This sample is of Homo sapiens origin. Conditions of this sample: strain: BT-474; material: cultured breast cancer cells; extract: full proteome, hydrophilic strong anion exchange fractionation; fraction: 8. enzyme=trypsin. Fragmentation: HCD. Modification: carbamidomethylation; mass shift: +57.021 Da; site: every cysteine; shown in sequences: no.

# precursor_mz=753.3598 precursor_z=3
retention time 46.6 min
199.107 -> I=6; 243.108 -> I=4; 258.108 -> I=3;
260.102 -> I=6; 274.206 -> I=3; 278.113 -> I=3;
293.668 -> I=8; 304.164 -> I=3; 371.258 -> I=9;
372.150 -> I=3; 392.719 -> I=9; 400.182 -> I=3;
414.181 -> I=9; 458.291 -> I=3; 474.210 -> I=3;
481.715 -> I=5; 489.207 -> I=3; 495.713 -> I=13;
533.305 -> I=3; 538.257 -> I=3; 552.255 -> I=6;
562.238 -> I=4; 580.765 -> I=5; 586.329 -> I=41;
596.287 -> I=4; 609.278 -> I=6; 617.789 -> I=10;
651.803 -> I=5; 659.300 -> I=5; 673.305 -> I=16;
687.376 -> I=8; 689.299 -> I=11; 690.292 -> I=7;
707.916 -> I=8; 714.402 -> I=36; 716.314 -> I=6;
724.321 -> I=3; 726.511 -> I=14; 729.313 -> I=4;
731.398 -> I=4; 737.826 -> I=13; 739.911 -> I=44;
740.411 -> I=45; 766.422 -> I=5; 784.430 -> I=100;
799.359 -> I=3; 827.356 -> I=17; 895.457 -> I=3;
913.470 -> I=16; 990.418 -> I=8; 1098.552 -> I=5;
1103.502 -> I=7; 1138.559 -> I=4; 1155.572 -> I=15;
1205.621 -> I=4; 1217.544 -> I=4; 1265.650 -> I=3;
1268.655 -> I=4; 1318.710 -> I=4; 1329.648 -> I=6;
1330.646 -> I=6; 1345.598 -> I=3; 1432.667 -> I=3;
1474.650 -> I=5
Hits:
1. (+43.01)-SFFHQHYLGGQEPTPSNIR	99%
Modified residues: carbamylation on the N-terminus
Precursor mass error: -3.9 ppm
Protein: Large proline-rich protein BAG6 (BAG6, P46379)
Precursor neutral mass: 2257.058 Da
Stretches of unproven order: S1-F2, F3-H4, P15-R19
Peak identities:
586.329,y5
293.668,y5 2+
687.376,y6
784.430,y7
392.719,y7 2+
913.470,y8
1098.552,y10
1155.572,y11
1268.655,y12
278.113,b2
562.238,b4
690.292,b5
827.356,b6
414.181,b6 2+
990.418,b7
495.713,b7 2+
1103.502,b8
552.255,b8 2+
580.765,b9 2+
1217.544,b10
609.278,b10 2+
1345.598,b11
673.305,b11 2+
1474.650,b12
737.826,b12 2+
766.422,y7-H2O
895.457,y8-H2O
260.102,b2-H2O
729.313,b12-NH3 2+
799.359,a6
199.107,int. PT
243.108,int. GGQ
258.108,int. QE
372.150,int. GGQE
400.182,int. TPSN